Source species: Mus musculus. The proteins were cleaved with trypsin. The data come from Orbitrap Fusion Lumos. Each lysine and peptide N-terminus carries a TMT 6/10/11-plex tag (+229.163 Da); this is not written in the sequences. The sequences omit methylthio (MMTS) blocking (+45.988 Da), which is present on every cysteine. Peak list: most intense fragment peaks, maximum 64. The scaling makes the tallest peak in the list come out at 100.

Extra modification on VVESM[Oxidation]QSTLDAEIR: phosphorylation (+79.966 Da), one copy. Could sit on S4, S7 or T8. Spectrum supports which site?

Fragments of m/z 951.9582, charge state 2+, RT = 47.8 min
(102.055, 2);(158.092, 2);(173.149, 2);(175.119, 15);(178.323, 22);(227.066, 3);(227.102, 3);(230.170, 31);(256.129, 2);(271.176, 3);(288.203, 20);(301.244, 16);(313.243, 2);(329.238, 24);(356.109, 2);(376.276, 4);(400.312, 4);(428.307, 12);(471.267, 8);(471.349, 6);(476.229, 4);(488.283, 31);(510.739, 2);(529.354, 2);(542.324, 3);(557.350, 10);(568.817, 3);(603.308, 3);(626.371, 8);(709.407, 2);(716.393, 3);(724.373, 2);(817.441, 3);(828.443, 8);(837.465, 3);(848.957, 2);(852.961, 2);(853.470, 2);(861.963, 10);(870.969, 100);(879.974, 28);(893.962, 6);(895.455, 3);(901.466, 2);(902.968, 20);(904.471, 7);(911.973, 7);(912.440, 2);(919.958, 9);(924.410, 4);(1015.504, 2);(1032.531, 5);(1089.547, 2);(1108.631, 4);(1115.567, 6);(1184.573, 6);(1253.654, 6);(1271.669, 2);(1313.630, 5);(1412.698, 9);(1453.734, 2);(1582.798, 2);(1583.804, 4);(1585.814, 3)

y8 at 904.471 and y9 at 1032.531 can be explained by S4 but not by S7. Supporting ion data: y7 at 817.441, y8 at 904.471 and y9 at 1032.531. Fit: S4, not T8. The position is S4, as in VVES[Phospho]M[Oxidation]QSTLDAEIR.

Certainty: very high, 99%
Peak identities: 102.055 (Imm-E), 158.092 (y1-NH3), 175.119 (y1), 230.170 (cleaved tag), 271.176 (y2-NH3), 288.203 (y2), 301.244 (a1), 329.238 (b1), 400.312 (a2), 428.307 (b2), 488.283 (y4), 529.354 (a3), 557.350 (b3), 603.308 (y5), 626.371 (b4-H3PO4), 716.393 (y6), 817.441 (y7), 901.466 (b6-H3PO4), 902.968 (precursor-H3PO4(2+)), 904.471 (y8), 919.958 (precursor-CH4SO(2+)), 1015.504 (y9-NH3), 1032.531 (y9), 1089.547 (b8-H3PO4), 1115.567 (y10-CH4SO)